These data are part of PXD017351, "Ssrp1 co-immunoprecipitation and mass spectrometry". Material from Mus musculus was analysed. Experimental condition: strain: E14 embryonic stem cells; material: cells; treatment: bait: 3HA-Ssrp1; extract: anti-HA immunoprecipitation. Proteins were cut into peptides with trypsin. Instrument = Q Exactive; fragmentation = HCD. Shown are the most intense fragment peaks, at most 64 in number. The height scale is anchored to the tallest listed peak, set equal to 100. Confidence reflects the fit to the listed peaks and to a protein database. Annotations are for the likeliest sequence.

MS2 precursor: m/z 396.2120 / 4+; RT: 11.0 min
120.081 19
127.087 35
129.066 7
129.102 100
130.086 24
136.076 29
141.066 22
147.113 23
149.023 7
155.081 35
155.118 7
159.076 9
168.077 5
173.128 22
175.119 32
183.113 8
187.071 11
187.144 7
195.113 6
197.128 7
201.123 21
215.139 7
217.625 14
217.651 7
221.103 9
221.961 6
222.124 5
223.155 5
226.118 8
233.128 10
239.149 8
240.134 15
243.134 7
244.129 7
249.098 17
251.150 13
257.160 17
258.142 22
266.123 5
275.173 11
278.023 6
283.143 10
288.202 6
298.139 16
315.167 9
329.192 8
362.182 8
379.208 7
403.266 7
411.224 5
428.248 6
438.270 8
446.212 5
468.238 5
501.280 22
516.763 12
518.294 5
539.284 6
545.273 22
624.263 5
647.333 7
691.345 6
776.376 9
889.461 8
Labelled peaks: 129.102 y1-H2O; 130.086 y1-NH3; 147.113 y1; 183.113 b2-NH3; 257.160 y2-H2O; 258.142 y2-NH3; 275.173 y2; 298.139 b3-NH3; 315.167 b3; 403.266 y3; 411.224 b4-NH3; 428.248 b4; 518.294 y4; 539.284 b5-NH3; 647.333 y5; 776.376 y6; 889.461 y7
Assignment: KADIQHLEEDKQK (near certain)
Modifications: none
Elemental formula: C67H112N20O24
Theoretical neutral mass: 1580.8158 Da
Bonds covered: 9 of 12
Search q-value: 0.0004
From protein: Centrosomal protein of 55 kDa (Cep55, Q8BT07)
Taxon: Mus musculus